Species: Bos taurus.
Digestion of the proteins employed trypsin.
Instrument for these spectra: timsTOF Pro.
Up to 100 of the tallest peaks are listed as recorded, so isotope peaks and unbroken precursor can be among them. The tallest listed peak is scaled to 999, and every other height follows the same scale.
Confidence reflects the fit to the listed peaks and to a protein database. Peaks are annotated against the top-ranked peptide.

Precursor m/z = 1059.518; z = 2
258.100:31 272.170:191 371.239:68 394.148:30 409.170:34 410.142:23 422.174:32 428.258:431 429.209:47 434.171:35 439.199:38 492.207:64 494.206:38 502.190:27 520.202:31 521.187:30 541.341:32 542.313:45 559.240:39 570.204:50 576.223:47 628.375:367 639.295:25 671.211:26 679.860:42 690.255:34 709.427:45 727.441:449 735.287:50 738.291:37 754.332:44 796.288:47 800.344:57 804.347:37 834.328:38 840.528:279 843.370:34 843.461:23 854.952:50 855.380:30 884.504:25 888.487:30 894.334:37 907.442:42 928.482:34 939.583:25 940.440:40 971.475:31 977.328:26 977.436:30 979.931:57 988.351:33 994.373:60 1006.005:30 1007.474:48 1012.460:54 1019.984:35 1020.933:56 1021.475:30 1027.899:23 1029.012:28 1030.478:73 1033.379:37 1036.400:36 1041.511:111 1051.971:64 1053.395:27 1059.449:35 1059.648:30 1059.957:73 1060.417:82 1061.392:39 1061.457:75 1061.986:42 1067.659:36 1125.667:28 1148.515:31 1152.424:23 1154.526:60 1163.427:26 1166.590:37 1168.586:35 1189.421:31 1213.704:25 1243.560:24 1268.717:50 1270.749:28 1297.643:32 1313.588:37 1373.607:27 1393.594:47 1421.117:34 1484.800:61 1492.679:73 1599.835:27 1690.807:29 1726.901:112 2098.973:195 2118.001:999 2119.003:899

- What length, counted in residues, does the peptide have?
  The peptide is 20 residues long.

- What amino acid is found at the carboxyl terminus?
  Arginine (R).

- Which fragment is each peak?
  272.170 -> y_2; 371.239 -> y_3; 428.258 -> y_4; 492.207 -> a_4; 502.190 -> b_4-H2O; 520.202 -> b_4; 541.341 -> y_5; 628.375 -> y_6; 709.427 -> y_7-H2O; 727.441 -> y_7; 735.287 -> b_6; 840.528 -> y_8; 854.952 -> y_17-H2O^2; 928.482 -> y_18^2; 939.583 -> y_9; 977.328 -> b_9-NH3; 994.373 -> b_9; 1033.379 -> b_10-H2O; 1067.659 -> y_10; 1268.717 -> y_13; 1373.607 -> b_13-H2O; 1484.800 -> y_15; 1690.807 -> b_16; 1726.901 -> y_17

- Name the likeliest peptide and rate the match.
    DFEQNTDGSGQVIVSIGVPR 99%

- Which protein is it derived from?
  Complement C4 (C4, P01030), residues 418 to 437 (shared; other genes: 1).

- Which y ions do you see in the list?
  y2, y3, y4, y5, y6, y7, y8, y9, y10, y13, y15, y17 and y18.

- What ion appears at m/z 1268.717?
  m/z 1268.717 is identified as y_13, representing the last 13 residues (GSGQVIVSIGVPR), charge 1+.

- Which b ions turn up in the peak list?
  b4, b6, b9 and b16.